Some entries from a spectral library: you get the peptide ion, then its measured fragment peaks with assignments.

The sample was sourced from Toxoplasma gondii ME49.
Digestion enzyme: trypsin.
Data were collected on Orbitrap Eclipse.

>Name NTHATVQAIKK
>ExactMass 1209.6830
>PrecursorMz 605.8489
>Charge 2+
ProductMz  RA [%]     Ion
--------------------------------
86.096     4          imm(L/I)
110.071    16         imm(H)
129.102    45         y1-H2O
130.086    5          y1-NH3
147.113    13         y1
188.103    9          a2
209.103    11         internal HA
216.098    5          b2
239.114    4          internal TH
242.186    4          internal IK
257.197    5          y2-H2O
275.208    29         y2
291.120    11
309.131    6
310.151    3          internal THA
317.136    6
335.146    10         b3-H2O
336.131    3          b3-NH3
353.157    21         b3
376.689    3          b7++
388.292    6          y3
400.220    6          internal ATVQ
424.195    14         b4
459.329    7          y4
471.257    6
489.299    14         y9-H2O++
498.304    100        y9++
507.231    3          b5-H2O
525.243    9          b5
531.807    9
539.822    3          y10-H2O++
541.802    4
544.816    9
548.828    19         y10++
553.821    4
557.806    5
566.321    11
574.832    4
579.325    3
579.817    3
584.343    3
587.389    7          y5
588.330    8
588.823    3
596.845    30         precursor-H2O++
597.337    36         precursor-NH3++
608.316    7
624.311    9          b6
686.456    10         y6
721.399    11
752.369    12         b7
787.504    44         y7
805.397    5          b8-H2O
806.380    6          b8-NH3
823.406    37         b8
840.529    4          y8-H2O
849.497    3
858.541    71         y8
908.495    4          a9
918.478    6          b9-H2O
919.461    4          b9-NH3
936.490    25         b9
995.599    28         y9
1064.586   3          b10
$$$$
Match probability: 99%

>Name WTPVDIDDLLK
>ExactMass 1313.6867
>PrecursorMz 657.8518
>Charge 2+
ProductMz  RA [%]     Ion
--------------------------------
101.071    4
103.256    2
120.080    8
129.101    6          y1-H2O
130.064    20
130.085    4          y1-NH3
136.075    5
140.984    3
147.112    8          y1
157.133    4
159.091    16         imm(W)
169.133    31         internal PV-CO
170.095    6
175.118    4
181.496    15
187.087    5
187.144    38
197.128    14         internal PV
215.118    9
215.139    13
216.113    9
242.128    14
243.112    8
260.138    12         a2
271.107    18
286.175    9
288.134    14         b2
312.155    14         internal PVD
373.281    4          y3
459.174    6          internal DIDD
488.308    9          y4
514.287    65         y9++
514.367    6
540.264    6          internal PVDID
564.810    4          y10++
570.111    4
584.315    4
603.337    12         y5
655.298    12         internal PVDIDD
694.889    5
716.421    13         y6
722.895    16
740.380    6
768.379    11
778.412    12
786.926    14
831.446    70         y7
843.471    15
843.972    18
870.489    5
878.989    46
879.490    57
901.497    4
930.512    24         y8
1027.567   100        y9
1071.557   5
$$$$
Match probability: 99%

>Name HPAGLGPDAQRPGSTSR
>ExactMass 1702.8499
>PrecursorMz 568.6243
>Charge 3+
ProductMz  RA [%]     Ion
--------------------------------
110.071    32         imm(H)
138.066    2
141.102    4          internal PA-CO
143.118    1
154.935    1
157.107    2          y1-H2O
158.093    1          y1-NH3
159.076    3          internal DA-CO
169.096    4          internal PA
175.119    5          y1
185.092    2          internal PD-CO
187.072    3          internal DA
213.087    6          internal PD
226.118    6          internal PAG
235.119    29         b2
272.171    4
288.145    20         b3-H2O
311.207    3
383.661    3
406.984    2
480.256    27         y9++
522.939    14         y16+++
523.273    22         y16+++ 13C
536.786    2
560.287    3
562.621    51         precursor-H2O+++
562.956    100        precursor-H2O+++ 13C
586.295    7          y11++
604.305    14         y6
608.306    3
614.806    15         y12++
668.330    2
671.343    4          b14++
671.853    3
699.858    34         y14++
700.361    41         y14++ 13C
726.375    3          y15-H2O++
727.355    7          b8-H2O
735.377    47         y15++
735.879    60         y15++ 13C
749.363    2
750.371    4
765.884    2
766.319    4
774.901    2          y16-H2O++
775.399    4          y16-H2O++ 13C
783.904    45         y16++
784.406    69         y16++ 13C
850.421    4
851.415    8
959.488    2
1472.890   2
$$$$
Match probability: 99%

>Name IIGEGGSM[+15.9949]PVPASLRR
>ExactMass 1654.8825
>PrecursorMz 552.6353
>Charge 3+
ProductMz  RA [%]     Ion
--------------------------------
103.072    2
106.935    3
107.624    3
110.071    7
120.081    4
128.874    3
129.102    14
130.065    4
130.085    4
133.043    6
136.075    33
143.118    5
147.113    7
148.489    4
155.081    4
159.508    4
175.119    13         y1
181.498    7
197.128    6
199.181    35         a2
215.140    13
227.176    8          b2
242.151    7
246.157    11
258.147    6
265.117    9
276.156    5
293.115    5
385.733    5
389.242    6
431.750    5
443.239    5
448.279    8          y8++
471.176    5
519.294    5
520.292    7
527.281    5          b6
590.333    18         y12-CH4SO++
622.332    13         y12++
682.404    8          y6-NH3
683.367    100        y14-CH4SO++
686.858    7          y13++
699.423    8          y6
706.356    5          y14-H2O++
715.366    61         y14++
739.909    14         y15-CH4SO++
771.896    7          y15++
828.469    5
862.399    16
863.417    6
878.502    6
903.486    6
940.501    5
$$$$
Match probability: 99%